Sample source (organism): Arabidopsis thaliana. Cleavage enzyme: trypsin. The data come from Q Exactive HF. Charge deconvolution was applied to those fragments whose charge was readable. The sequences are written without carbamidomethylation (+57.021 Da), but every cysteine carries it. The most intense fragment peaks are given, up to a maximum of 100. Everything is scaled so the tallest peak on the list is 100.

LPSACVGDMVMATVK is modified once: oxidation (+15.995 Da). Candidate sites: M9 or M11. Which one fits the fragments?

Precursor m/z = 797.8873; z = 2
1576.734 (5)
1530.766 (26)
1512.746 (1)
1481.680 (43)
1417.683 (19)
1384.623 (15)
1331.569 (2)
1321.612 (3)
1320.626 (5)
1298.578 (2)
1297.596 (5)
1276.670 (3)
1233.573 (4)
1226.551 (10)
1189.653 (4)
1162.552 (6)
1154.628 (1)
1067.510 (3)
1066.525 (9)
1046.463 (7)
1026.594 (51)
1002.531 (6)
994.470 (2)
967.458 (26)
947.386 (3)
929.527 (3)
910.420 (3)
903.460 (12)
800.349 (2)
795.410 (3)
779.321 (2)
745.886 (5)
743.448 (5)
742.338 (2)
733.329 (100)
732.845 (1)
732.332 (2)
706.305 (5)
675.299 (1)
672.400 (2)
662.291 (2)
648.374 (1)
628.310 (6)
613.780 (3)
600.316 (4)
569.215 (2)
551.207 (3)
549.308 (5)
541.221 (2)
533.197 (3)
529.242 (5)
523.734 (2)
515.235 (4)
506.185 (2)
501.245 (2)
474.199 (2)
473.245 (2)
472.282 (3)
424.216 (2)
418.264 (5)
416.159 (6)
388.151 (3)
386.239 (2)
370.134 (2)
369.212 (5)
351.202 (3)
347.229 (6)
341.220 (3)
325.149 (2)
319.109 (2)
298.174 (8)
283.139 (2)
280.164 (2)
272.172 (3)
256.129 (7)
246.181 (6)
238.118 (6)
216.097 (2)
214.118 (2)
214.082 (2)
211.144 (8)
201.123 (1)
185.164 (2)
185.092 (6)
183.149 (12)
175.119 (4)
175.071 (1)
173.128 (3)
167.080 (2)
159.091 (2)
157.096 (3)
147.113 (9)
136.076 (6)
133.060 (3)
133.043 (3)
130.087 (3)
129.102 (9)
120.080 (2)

y5 at 549.308, b9 at 947.386 and b10 at 1046.463 can be explained by M9 but not by M11. Position of the modification: M9. Written out: LPSACVGDM(ox)VMATVK.

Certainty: almost certain, 99%
Peak identities: 147.113 [y1] | 246.181 [y2] | 347.229 [y3] | 418.264 [y4] | 549.308 [y5] | 648.374 [y6] | 795.410 [y7] | 967.458 [y9] | 1066.525 [y10] | 1226.551 [y11] | 613.780 [y11(2+)] | 1297.596 [y12] | 1384.623 [y13] | 1481.680 [y14] | 211.144 [b2] | 298.174 [b3] | 369.212 [b4] | 529.242 [b5] | 628.310 [b6] | 800.349 [b8] | 947.386 [b9] | 1046.463 [b10] | 129.102 [y1-H2O] | 130.087 [y1-NH3] | 903.460 [y9-CH4SO] | 1002.531 [y10-CH4SO] | 1162.552 [y11-CH4SO] | 1320.626 [y13-CH4SO] | 1417.683 [y14-CH4SO] | 732.332 [y14-H2O(2+)] | 280.164 [b3-H2O] | 351.202 [b4-H2O] | 1331.569 [b13-H2O] | 183.149 [a2] | 341.220 [a4] | 501.245 [a5] | 600.316 [a6] | 238.118 [PSA-H2O internal] | 256.129 [PSA internal] | 319.109 [SAC internal] | 416.159 [PSAC internal] | 133.043 [immonium C(cam)]